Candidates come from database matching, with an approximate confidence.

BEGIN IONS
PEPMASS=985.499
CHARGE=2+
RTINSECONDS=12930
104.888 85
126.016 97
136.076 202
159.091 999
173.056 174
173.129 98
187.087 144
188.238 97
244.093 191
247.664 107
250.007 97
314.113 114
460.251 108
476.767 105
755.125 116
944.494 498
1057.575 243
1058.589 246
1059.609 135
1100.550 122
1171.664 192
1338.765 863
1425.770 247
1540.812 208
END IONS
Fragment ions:
immonium W: 159.091
b2: 173.056
b3: 244.093
y4: 460.251
y8: 944.494
y9: 1057.575
y12: 1338.765
y13: 1425.770
y14: 1540.812
First choice: DGAWDSPALLLELEDAVR - 0.90
Molecular formula: C87H136N22O30
Calculated mass: 1968.9793 Da
Intensity explained: 64%
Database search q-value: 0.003
Source protein: Neuronal pentraxin receptor (Nptxr, Q99J85)
Location: 176-193
Measured neutral mass: 1968.983 Da

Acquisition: The sample was sourced from Mus musculus. Sample conditions: material: cerebrospinal fluid; time: adult. The protease here was trypsin. Setup: Q Exactive, HCD.